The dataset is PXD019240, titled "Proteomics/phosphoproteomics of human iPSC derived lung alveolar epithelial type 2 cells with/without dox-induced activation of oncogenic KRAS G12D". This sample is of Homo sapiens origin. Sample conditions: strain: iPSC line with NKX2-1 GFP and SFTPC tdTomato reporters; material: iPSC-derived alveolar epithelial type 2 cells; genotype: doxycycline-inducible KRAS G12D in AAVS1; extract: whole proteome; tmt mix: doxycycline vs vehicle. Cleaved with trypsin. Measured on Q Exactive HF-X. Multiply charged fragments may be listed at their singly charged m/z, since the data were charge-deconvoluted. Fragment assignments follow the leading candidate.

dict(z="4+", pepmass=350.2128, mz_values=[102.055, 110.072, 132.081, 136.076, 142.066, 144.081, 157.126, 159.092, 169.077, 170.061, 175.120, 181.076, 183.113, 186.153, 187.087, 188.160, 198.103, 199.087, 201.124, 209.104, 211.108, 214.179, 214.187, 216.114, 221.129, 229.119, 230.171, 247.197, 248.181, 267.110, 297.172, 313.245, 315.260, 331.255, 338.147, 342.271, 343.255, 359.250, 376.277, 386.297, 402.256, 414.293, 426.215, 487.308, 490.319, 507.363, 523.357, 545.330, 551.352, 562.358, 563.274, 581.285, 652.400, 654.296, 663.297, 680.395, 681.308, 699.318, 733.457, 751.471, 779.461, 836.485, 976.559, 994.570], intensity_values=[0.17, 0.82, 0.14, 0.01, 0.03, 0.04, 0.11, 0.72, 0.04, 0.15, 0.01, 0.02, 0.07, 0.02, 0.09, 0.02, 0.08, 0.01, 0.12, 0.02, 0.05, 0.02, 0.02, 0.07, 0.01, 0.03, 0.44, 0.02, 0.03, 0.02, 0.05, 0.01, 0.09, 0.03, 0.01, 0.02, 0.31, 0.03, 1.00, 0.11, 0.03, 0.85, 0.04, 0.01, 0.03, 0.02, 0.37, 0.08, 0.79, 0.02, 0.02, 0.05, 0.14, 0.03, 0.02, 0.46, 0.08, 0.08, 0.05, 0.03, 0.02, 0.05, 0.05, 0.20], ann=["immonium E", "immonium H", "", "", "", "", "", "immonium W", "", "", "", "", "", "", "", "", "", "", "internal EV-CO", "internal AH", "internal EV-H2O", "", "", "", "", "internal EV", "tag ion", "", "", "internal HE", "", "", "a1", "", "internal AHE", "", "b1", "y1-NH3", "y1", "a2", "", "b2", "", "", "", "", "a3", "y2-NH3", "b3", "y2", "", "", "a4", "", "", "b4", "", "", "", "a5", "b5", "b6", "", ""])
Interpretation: (+229.16)-LAHEVGWK(+229.16)
Confidence: confident
Elemental formula: C60[13C]8H106N14[15N]2O15; Theoretical neutral mass: 1396.8233 Da; Mass error: -0.8 ppm; Bond coverage: 7 of 7; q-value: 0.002; Neutral mass: 1396.822 Da; Order not shown by the fragments: none